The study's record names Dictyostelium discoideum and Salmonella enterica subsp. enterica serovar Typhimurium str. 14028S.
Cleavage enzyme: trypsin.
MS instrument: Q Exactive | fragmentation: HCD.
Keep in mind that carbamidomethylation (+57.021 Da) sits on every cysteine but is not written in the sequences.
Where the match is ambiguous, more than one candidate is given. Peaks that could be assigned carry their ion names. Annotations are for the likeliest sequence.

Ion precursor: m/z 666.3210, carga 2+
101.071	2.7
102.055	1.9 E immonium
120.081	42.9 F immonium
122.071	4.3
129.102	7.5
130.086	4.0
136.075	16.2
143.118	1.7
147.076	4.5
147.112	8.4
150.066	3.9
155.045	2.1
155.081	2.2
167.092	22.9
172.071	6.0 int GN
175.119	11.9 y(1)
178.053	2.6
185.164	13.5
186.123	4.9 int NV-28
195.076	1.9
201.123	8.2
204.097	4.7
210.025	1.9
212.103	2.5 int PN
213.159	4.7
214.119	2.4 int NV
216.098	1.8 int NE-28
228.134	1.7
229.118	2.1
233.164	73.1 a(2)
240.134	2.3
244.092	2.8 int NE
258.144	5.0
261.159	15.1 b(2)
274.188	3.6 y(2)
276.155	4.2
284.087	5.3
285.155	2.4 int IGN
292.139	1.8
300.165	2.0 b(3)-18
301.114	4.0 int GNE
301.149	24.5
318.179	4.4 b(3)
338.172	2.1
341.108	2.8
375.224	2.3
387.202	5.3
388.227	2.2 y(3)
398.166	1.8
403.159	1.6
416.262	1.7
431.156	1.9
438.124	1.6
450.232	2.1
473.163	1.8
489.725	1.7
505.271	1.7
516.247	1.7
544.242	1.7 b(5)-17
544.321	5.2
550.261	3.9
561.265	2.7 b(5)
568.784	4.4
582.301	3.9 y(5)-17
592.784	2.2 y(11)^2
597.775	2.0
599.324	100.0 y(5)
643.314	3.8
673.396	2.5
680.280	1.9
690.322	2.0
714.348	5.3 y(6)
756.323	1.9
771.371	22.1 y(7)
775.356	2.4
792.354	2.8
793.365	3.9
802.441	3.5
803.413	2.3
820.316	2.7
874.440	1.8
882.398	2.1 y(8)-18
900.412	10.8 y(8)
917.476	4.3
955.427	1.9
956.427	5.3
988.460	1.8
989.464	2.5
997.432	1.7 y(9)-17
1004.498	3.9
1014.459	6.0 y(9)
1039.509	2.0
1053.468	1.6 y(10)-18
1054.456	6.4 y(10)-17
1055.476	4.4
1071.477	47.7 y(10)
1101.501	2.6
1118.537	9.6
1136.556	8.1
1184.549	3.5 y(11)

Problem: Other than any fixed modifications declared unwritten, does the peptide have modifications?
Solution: No modification to report.

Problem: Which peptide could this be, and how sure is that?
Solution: FIGNEGDPNNVR (high)

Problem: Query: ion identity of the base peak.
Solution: That peak, m/z 599.324, is y(5): the last 5 residues (PNNVR), charge 1+.

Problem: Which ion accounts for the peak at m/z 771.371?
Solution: Identity of m/z 771.371: y(7) - the last 7 residues (GDPNNVR), charge 1+.

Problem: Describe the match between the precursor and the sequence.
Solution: The theoretical m/z is 666.3206, which gives an error of +0.7 ppm.

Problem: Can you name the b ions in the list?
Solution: b2, b3 and b5.